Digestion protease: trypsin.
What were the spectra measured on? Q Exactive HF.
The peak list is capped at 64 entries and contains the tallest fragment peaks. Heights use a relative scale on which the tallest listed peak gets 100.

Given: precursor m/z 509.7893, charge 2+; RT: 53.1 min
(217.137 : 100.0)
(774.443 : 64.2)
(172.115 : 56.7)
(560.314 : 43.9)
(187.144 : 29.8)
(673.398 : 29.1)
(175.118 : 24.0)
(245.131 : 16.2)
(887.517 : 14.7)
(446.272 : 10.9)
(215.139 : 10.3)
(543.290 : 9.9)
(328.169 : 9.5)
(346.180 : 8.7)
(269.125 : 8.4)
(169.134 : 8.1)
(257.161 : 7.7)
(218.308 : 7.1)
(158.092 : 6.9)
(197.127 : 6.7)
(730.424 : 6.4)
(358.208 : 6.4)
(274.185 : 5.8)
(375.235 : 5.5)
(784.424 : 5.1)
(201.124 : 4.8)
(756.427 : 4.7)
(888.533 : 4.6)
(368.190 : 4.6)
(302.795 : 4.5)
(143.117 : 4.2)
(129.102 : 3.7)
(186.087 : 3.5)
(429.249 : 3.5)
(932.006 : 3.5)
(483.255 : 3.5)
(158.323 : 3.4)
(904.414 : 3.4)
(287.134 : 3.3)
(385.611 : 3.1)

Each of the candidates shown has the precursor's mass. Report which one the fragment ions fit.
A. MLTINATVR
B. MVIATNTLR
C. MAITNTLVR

A, which is MLTINATVR.

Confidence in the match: 99%
Labelled peaks: {"158.092": "y1-NH3", "175.118": "y1", "186.087": "int NA", "187.144": "int LT-CO", "197.127": "int LT-H2O", "201.124": "int TV", "215.139": "int LT", "217.137": "a2", "245.131": "b2", "257.161": "y2-NH3", "269.125": "int NAT-H2O", "274.185": "y2", "287.134": "int NAT", "328.169": "b3-H2O", "346.180": "b3", "358.208": "y3-NH3", "375.235": "y3", "429.249": "y4-NH3", "446.272": "y4", "543.290": "y5-NH3", "560.314": "y5", "673.398": "y6", "756.427": "y7-H2O", "774.443": "y7", "887.517": "y8"}